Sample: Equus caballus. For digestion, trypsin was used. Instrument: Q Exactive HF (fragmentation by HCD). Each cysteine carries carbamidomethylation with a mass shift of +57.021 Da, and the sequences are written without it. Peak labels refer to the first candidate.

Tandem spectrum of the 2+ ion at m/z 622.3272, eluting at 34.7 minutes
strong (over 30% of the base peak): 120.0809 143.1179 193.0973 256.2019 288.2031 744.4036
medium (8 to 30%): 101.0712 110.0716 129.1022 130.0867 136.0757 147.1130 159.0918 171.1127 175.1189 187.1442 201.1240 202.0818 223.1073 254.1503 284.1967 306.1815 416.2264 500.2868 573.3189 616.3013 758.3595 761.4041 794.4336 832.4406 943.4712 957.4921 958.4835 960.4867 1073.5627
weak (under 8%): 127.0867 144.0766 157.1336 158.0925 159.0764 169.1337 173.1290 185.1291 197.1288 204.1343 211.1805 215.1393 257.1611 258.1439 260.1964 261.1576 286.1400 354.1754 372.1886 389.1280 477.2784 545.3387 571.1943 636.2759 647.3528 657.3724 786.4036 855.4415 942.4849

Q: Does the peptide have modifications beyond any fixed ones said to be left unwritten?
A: None.

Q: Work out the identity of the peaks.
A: a2 = 143.12, y6 = 744.40, y2 = 288.20, Imm-F = 120.08, y1 = 175.12, y4 = 500.29, Imm-Q = 101.07, b2 = 171.11, b4-H2O = 354.18, y5 = 647.35, b3 = 258.14, y7-NH3 = 855.44, b4 = 372.19, y1-NH3 = 158.09

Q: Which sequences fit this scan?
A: GISNQPFPDLR 99%

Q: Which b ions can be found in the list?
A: b2, b3 and b4.